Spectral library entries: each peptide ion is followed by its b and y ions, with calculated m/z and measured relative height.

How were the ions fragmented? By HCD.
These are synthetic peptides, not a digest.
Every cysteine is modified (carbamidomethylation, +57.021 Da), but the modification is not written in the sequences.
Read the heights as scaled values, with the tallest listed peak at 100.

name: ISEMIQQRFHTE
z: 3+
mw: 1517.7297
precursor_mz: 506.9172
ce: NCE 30
msms:
  - {mz: 148.06, intensity: 32.3, annotation: "y(1)"}
  - {mz: 201.12, intensity: 12.4, annotation: "b(2)"}
  - {mz: 249.11, intensity: 10.9, annotation: "y(2)"}
  - {mz: 386.17, intensity: 6.1, annotation: "y(3)"}
  - {mz: 473.23, intensity: 7.8, annotation: "y(7)++"}
  - {mz: 529.77, intensity: 10.5, annotation: "y(8)++"}
  - {mz: 595.29, intensity: 22.8, annotation: "y(9)++"}
  - {mz: 659.81, intensity: 34.1, annotation: "y(10)++"}
  - {mz: 689.34, intensity: 3.6, annotation: "y(5)"}
  - {mz: 703.33, intensity: 100.0, annotation: "y(11)++"}
  - {mz: 817.40, intensity: 10.8, annotation: "y(6)"}
  - {mz: 945.45, intensity: 16.6, annotation: "y(7)"}
  - {mz: 1058.54, intensity: 5.3, annotation: "y(8)"}
  - {mz: 1189.58, intensity: 3.7, annotation: "y(9)"}

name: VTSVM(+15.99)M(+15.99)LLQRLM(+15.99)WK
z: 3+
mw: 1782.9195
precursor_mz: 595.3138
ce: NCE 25
msms:
  - {mz: 147.11, intensity: 3.8, annotation: "y(1)"}
  - {mz: 201.12, intensity: 26.0, annotation: "b(2)"}
  - {mz: 333.19, intensity: 2.0, annotation: "y(2)"}
  - {mz: 439.24, intensity: 2.1, annotation: "y(6)++"}
  - {mz: 495.78, intensity: 3.4, annotation: "y(7)++"}
  - {mz: 625.84, intensity: 5.1, annotation: "y(9)++"}
  - {mz: 699.36, intensity: 19.6, annotation: "y(10)++"}
  - {mz: 748.89, intensity: 11.4, annotation: "y(11)++"}
  - {mz: 792.41, intensity: 100.0, annotation: "y(12)++"}
  - {mz: 842.93, intensity: 30.5, annotation: "y(13)++"}

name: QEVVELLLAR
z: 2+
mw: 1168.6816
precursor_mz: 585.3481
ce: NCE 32
msms:
  - {mz: 175.12, intensity: 17.2, annotation: "y(1)"}
  - {mz: 246.16, intensity: 12.4, annotation: "y(2)"}
  - {mz: 258.11, intensity: 29.9, annotation: "b(2)"}
  - {mz: 357.18, intensity: 13.7, annotation: "b(3)"}
  - {mz: 359.24, intensity: 19.4, annotation: "y(3)"}
  - {mz: 472.32, intensity: 34.5, annotation: "y(4)"}
  - {mz: 585.29, intensity: 27.7, annotation: "b(5)"}
  - {mz: 585.41, intensity: 66.7, annotation: "y(5)"}
  - {mz: 714.45, intensity: 100.0, annotation: "y(6)"}
  - {mz: 813.52, intensity: 89.0, annotation: "y(7)"}
  - {mz: 912.59, intensity: 79.2, annotation: "y(8)"}
  - {mz: 1041.63, intensity: 12.0, annotation: "y(9)"}

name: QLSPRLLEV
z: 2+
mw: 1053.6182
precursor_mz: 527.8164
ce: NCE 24
msms:
  - {mz: 118.09, intensity: 38.3, annotation: "y(1)"}
  - {mz: 242.15, intensity: 38.9, annotation: "b(2)"}
  - {mz: 247.13, intensity: 19.0, annotation: "y(2)"}
  - {mz: 329.18, intensity: 10.6, annotation: "b(3)"}
  - {mz: 360.21, intensity: 3.8, annotation: "y(3)"}
  - {mz: 363.73, intensity: 11.6, annotation: "y(6)++"}
  - {mz: 404.76, intensity: 1.4, annotation: "b(7)++"}
  - {mz: 407.25, intensity: 6.3, annotation: "y(7)++"}
  - {mz: 463.79, intensity: 0.9, annotation: "y(8)++"}
  - {mz: 469.28, intensity: 19.2, annotation: "b(8)++"}
  - {mz: 473.30, intensity: 1.1, annotation: "y(4)"}
  - {mz: 582.34, intensity: 0.8, annotation: "b(5)"}
  - {mz: 629.40, intensity: 3.5, annotation: "y(5)"}
  - {mz: 695.42, intensity: 2.4, annotation: "b(6)"}
  - {mz: 726.45, intensity: 45.6, annotation: "y(6)"}
  - {mz: 808.50, intensity: 14.0, annotation: "b(7)"}
  - {mz: 813.48, intensity: 100.0, annotation: "y(7)"}
  - {mz: 926.57, intensity: 7.6, annotation: "y(8)"}
  - {mz: 937.55, intensity: 13.2, annotation: "b(8)"}

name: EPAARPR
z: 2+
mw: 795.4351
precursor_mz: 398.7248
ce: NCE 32
msms:
  - {mz: 175.12, intensity: 25.3, annotation: "y(1)"}
  - {mz: 272.17, intensity: 15.2, annotation: "y(2)"}
  - {mz: 285.68, intensity: 2.3, annotation: "y(5)++"}
  - {mz: 334.20, intensity: 100.0, annotation: "y(6)++"}
  - {mz: 499.31, intensity: 1.8, annotation: "y(4)"}
  - {mz: 570.35, intensity: 6.3, annotation: "y(5)"}
  - {mz: 622.33, intensity: 3.1, annotation: "b(6)"}
  - {mz: 667.40, intensity: 2.9, annotation: "y(6)"}

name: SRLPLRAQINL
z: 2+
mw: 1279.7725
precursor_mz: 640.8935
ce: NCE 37
msms:
  - {mz: 132.10, intensity: 4.8, annotation: "y(1)"}
  - {mz: 244.14, intensity: 47.9, annotation: "b(2)"}
  - {mz: 246.14, intensity: 22.4, annotation: "y(2)"}
  - {mz: 357.22, intensity: 16.8, annotation: "b(3)"}
  - {mz: 362.23, intensity: 17.0, annotation: "b(6)++"}
  - {mz: 397.75, intensity: 21.0, annotation: "b(7)++"}
  - {mz: 454.28, intensity: 2.9, annotation: "b(4)"}
  - {mz: 461.78, intensity: 21.1, annotation: "b(8)++"}
  - {mz: 462.78, intensity: 3.5, annotation: "y(8)++"}
  - {mz: 487.29, intensity: 3.6, annotation: "y(4)"}
  - {mz: 518.32, intensity: 12.6, annotation: "b(9)++"}
  - {mz: 567.36, intensity: 17.5, annotation: "b(5)"}
  - {mz: 575.35, intensity: 28.1, annotation: "b(10)++"}
  - {mz: 597.38, intensity: 8.3, annotation: "y(10)++"}
  - {mz: 714.43, intensity: 5.4, annotation: "y(6)"}
  - {mz: 723.46, intensity: 3.3, annotation: "b(6)"}
  - {mz: 827.51, intensity: 4.7, annotation: "y(7)"}
  - {mz: 924.56, intensity: 100.0, annotation: "y(8)"}
  - {mz: 1037.65, intensity: 64.3, annotation: "y(9)"}

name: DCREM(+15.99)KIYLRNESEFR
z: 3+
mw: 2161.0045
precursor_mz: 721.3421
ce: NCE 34
msms:
  - {mz: 175.12, intensity: 40.7, annotation: "y(1)"}
  - {mz: 276.06, intensity: 6.4, annotation: "b(2)"}
  - {mz: 322.19, intensity: 100.0, annotation: "y(2)"}
  - {mz: 432.17, intensity: 4.6, annotation: "b(3)"}
  - {mz: 451.23, intensity: 2.1, annotation: "y(3)"}
  - {mz: 469.23, intensity: 2.5, annotation: "y(7)++"}
  - {mz: 475.22, intensity: 5.0, annotation: "b(7)++"}
  - {mz: 525.77, intensity: 2.2, annotation: "y(8)++"}
  - {mz: 538.26, intensity: 13.2, annotation: "y(4)"}
  - {mz: 561.21, intensity: 4.1, annotation: "b(4)"}
  - {mz: 607.30, intensity: 9.7, annotation: "y(9)++"}
  - {mz: 663.84, intensity: 10.8, annotation: "y(10)++"}
  - {mz: 667.30, intensity: 8.1, annotation: "y(5)"}
  - {mz: 691.34, intensity: 10.8, annotation: "b(10)++"}
  - {mz: 727.89, intensity: 7.6, annotation: "y(11)++"}
  - {mz: 781.35, intensity: 13.0, annotation: "y(6)"}
  - {mz: 801.41, intensity: 3.2, annotation: "y(12)++"}
  - {mz: 920.92, intensity: 13.9, annotation: "b(14)++"}

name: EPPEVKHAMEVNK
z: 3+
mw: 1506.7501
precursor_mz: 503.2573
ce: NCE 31
msms:
  - {mz: 147.11, intensity: 41.8, annotation: "y(1)"}
  - {mz: 227.10, intensity: 33.9, annotation: "b(2)"}
  - {mz: 261.16, intensity: 20.6, annotation: "y(2)"}
  - {mz: 360.22, intensity: 5.9, annotation: "y(3)"}
  - {mz: 414.71, intensity: 16.4, annotation: "y(7)++"}
  - {mz: 478.75, intensity: 4.6, annotation: "y(8)++"}
  - {mz: 489.27, intensity: 5.5, annotation: "y(4)"}
  - {mz: 528.29, intensity: 14.7, annotation: "y(9)++"}
  - {mz: 592.81, intensity: 12.9, annotation: "y(10)++"}
  - {mz: 620.31, intensity: 15.4, annotation: "y(5)"}
  - {mz: 641.33, intensity: 100.0, annotation: "y(11)++"}
  - {mz: 681.33, intensity: 6.1, annotation: "b(12)++"}
  - {mz: 691.34, intensity: 21.6, annotation: "y(6)"}
  - {mz: 828.40, intensity: 26.2, annotation: "y(7)"}

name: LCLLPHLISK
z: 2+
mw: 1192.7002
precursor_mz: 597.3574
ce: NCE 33
msms:
  - {mz: 147.11, intensity: 9.0, annotation: "y(1)"}
  - {mz: 234.14, intensity: 13.2, annotation: "y(2)"}
  - {mz: 274.12, intensity: 76.2, annotation: "b(2)"}
  - {mz: 347.23, intensity: 7.7, annotation: "y(3)"}
  - {mz: 347.72, intensity: 2.7, annotation: "y(6)++"}
  - {mz: 367.70, intensity: 1.2, annotation: "b(6)++"}
  - {mz: 387.21, intensity: 44.8, annotation: "b(3)"}
  - {mz: 404.26, intensity: 1.0, annotation: "y(7)++"}
  - {mz: 424.25, intensity: 1.4, annotation: "b(7)++"}
  - {mz: 460.31, intensity: 11.0, annotation: "y(4)"}
  - {mz: 500.29, intensity: 1.9, annotation: "b(4)"}
  - {mz: 540.82, intensity: 12.4, annotation: "y(9)++"}
  - {mz: 597.37, intensity: 30.1, annotation: "y(5)"}
  - {mz: 694.42, intensity: 100.0, annotation: "y(6)"}
  - {mz: 734.40, intensity: 4.8, annotation: "b(6)"}
  - {mz: 807.51, intensity: 25.6, annotation: "y(7)"}
  - {mz: 847.49, intensity: 7.1, annotation: "b(7)"}
  - {mz: 920.59, intensity: 37.8, annotation: "y(8)"}
  - {mz: 960.57, intensity: 2.3, annotation: "b(8)"}
  - {mz: 1080.62, intensity: 8.4, annotation: "y(9)"}

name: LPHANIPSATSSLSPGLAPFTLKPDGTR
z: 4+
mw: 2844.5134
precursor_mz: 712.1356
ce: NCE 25
msms:
  - {mz: 175.12, intensity: 1.3, annotation: "y(1)"}
  - {mz: 211.14, intensity: 1.3, annotation: "b(2)"}
  - {mz: 273.14, intensity: 0.8, annotation: "y(5)++"}
  - {mz: 323.69, intensity: 0.2, annotation: "b(6)++"}
  - {mz: 333.19, intensity: 14.5, annotation: "y(3)"}
  - {mz: 337.19, intensity: 1.9, annotation: "y(6)++"}
  - {mz: 348.20, intensity: 1.6, annotation: "b(3)"}
  - {mz: 372.21, intensity: 1.6, annotation: "b(7)++"}
  - {mz: 393.73, intensity: 0.2, annotation: "y(7)++"}
  - {mz: 415.73, intensity: 1.7, annotation: "b(8)++"}
  - {mz: 419.24, intensity: 1.5, annotation: "b(4)"}
  - {mz: 444.25, intensity: 0.7, annotation: "y(8)++"}
  - {mz: 448.22, intensity: 0.3, annotation: "y(4)"}
  - {mz: 451.25, intensity: 7.9, annotation: "b(9)++"}
  - {mz: 490.61, intensity: 58.2, annotation: "y(14)+++"}
  - {mz: 501.77, intensity: 16.8, annotation: "b(10)++"}
  - {mz: 517.79, intensity: 0.6, annotation: "y(9)++"}
  - {mz: 519.62, intensity: 13.7, annotation: "y(15)+++"}
  - {mz: 533.28, intensity: 7.7, annotation: "b(5)"}
  - {mz: 545.27, intensity: 16.9, annotation: "y(5)"}
  - {mz: 566.31, intensity: 27.0, annotation: "y(10)++"}
  - {mz: 586.32, intensity: 0.3, annotation: "y(17)+++"}
  - {mz: 588.80, intensity: 7.2, annotation: "b(12)++"}
  - {mz: 601.83, intensity: 15.4, annotation: "y(11)++"}
  - {mz: 645.35, intensity: 3.8, annotation: "b(13)++"}
  - {mz: 646.37, intensity: 17.8, annotation: "b(6)"}
  - {mz: 658.37, intensity: 4.6, annotation: "y(12)++"}
  - {mz: 673.36, intensity: 4.4, annotation: "y(6)"}
  - {mz: 686.88, intensity: 13.7, annotation: "y(13)++"}
  - {mz: 688.86, intensity: 10.4, annotation: "b(14)++"}
  - {mz: 734.06, intensity: 1.1, annotation: "y(22)+++"}
  - {mz: 735.41, intensity: 100.0, annotation: "y(14)++"}
  - {mz: 737.39, intensity: 0.9, annotation: "b(15)++"}
  - {mz: 743.42, intensity: 0.7, annotation: "b(7)"}
  - {mz: 778.93, intensity: 43.0, annotation: "y(15)++"}
  - {mz: 786.45, intensity: 2.0, annotation: "y(7)"}
  - {mz: 830.45, intensity: 1.9, annotation: "b(8)"}
  - {mz: 835.47, intensity: 6.1, annotation: "y(16)++"}
  - {mz: 878.98, intensity: 5.2, annotation: "y(17)++"}
  - {mz: 887.49, intensity: 1.6, annotation: "y(8)"}
  - {mz: 901.49, intensity: 6.2, annotation: "b(9)"}
  - {mz: 922.50, intensity: 3.9, annotation: "y(18)++"}
  - {mz: 973.02, intensity: 1.4, annotation: "y(19)++"}
  - {mz: 1002.54, intensity: 2.8, annotation: "b(10)"}
  - {mz: 1034.56, intensity: 1.2, annotation: "y(9)"}
  - {mz: 1089.57, intensity: 1.7, annotation: "b(11)"}
  - {mz: 1131.62, intensity: 17.3, annotation: "y(10)"}
  - {mz: 1176.60, intensity: 3.5, annotation: "b(12)"}
  - {mz: 1202.65, intensity: 3.1, annotation: "y(11)"}
  - {mz: 1289.68, intensity: 1.8, annotation: "b(13)"}
  - {mz: 1372.76, intensity: 0.5, annotation: "y(13)"}
  - {mz: 1376.72, intensity: 2.3, annotation: "b(14)"}

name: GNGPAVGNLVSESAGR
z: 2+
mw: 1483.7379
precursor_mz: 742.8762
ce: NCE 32
msms:
  - {mz: 172.07, intensity: 2.4, annotation: "b(2)"}
  - {mz: 175.12, intensity: 2.7, annotation: "y(1)"}
  - {mz: 229.09, intensity: 1.8, annotation: "b(3)"}
  - {mz: 232.14, intensity: 2.9, annotation: "y(2)"}
  - {mz: 303.18, intensity: 2.0, annotation: "y(3)"}
  - {mz: 326.15, intensity: 0.6, annotation: "b(4)"}
  - {mz: 390.21, intensity: 7.8, annotation: "y(4)"}
  - {mz: 397.18, intensity: 1.1, annotation: "b(5)"}
  - {mz: 496.25, intensity: 2.5, annotation: "b(6)"}
  - {mz: 519.25, intensity: 4.1, annotation: "y(5)"}
  - {mz: 544.79, intensity: 0.5, annotation: "y(11)++"}
  - {mz: 606.28, intensity: 23.5, annotation: "y(6)"}
  - {mz: 628.83, intensity: 12.4, annotation: "y(13)++"}
  - {mz: 657.34, intensity: 2.9, annotation: "y(14)++"}
  - {mz: 705.35, intensity: 21.9, annotation: "y(7)"}
  - {mz: 780.40, intensity: 0.5, annotation: "b(9)"}
  - {mz: 818.44, intensity: 11.0, annotation: "y(8)"}
  - {mz: 932.48, intensity: 12.2, annotation: "y(9)"}
  - {mz: 989.50, intensity: 100.0, annotation: "y(10)"}
  - {mz: 1088.57, intensity: 20.3, annotation: "y(11)"}
  - {mz: 1159.61, intensity: 6.8, annotation: "y(12)"}
  - {mz: 1256.66, intensity: 3.0, annotation: "y(13)"}
  - {mz: 1313.68, intensity: 1.5, annotation: "y(14)"}

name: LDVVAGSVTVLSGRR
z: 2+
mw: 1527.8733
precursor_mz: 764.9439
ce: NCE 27
msms:
  - {mz: 175.12, intensity: 7.1, annotation: "y(1)"}
  - {mz: 328.19, intensity: 8.4, annotation: "b(3)"}
  - {mz: 427.26, intensity: 2.1, annotation: "b(4)"}
  - {mz: 516.30, intensity: 1.6, annotation: "y(10)++"}
  - {mz: 551.82, intensity: 2.0, annotation: "y(11)++"}
  - {mz: 601.35, intensity: 4.9, annotation: "y(12)++"}
  - {mz: 650.89, intensity: 100.0, annotation: "y(13)++"}
  - {mz: 1031.60, intensity: 5.1, annotation: "y(10)"}
  - {mz: 1102.63, intensity: 5.1, annotation: "y(11)"}
  - {mz: 1354.77, intensity: 5.0, annotation: "b(14)"}

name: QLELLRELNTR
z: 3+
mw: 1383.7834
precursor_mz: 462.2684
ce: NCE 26
msms:
  - {mz: 175.12, intensity: 4.1, annotation: "y(1)"}
  - {mz: 242.15, intensity: 3.3, annotation: "b(2)"}
  - {mz: 252.15, intensity: 0.7, annotation: "y(4)++"}
  - {mz: 276.17, intensity: 2.7, annotation: "y(2)"}
  - {mz: 390.21, intensity: 20.6, annotation: "y(3)"}
  - {mz: 394.72, intensity: 30.5, annotation: "y(6)++"}
  - {mz: 451.26, intensity: 62.9, annotation: "y(7)++"}
  - {mz: 503.29, intensity: 17.5, annotation: "y(4)"}
  - {mz: 507.81, intensity: 64.0, annotation: "y(8)++"}
  - {mz: 572.33, intensity: 100.0, annotation: "y(9)++"}
  - {mz: 605.84, intensity: 0.8, annotation: "b(10)++"}
  - {mz: 628.87, intensity: 18.8, annotation: "y(10)++"}
  - {mz: 632.34, intensity: 10.2, annotation: "y(5)"}

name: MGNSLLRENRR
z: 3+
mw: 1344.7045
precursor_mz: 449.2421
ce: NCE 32
msms:
  - {mz: 175.12, intensity: 37.1, annotation: "y(1)"}
  - {mz: 189.07, intensity: 8.6, annotation: "b(2)"}
  - {mz: 223.14, intensity: 9.5, annotation: "y(3)++"}
  - {mz: 303.11, intensity: 1.5, annotation: "b(3)"}
  - {mz: 365.71, intensity: 1.3, annotation: "y(5)++"}
  - {mz: 422.25, intensity: 3.2, annotation: "y(6)++"}
  - {mz: 445.26, intensity: 1.1, annotation: "y(3)"}
  - {mz: 478.79, intensity: 5.0, annotation: "y(7)++"}
  - {mz: 522.31, intensity: 14.0, annotation: "y(8)++"}
  - {mz: 579.33, intensity: 19.2, annotation: "y(9)++"}
  - {mz: 586.30, intensity: 2.3, annotation: "b(10)++"}
  - {mz: 607.84, intensity: 100.0, annotation: "y(10)++"}
  - {mz: 901.46, intensity: 2.2, annotation: "b(8)"}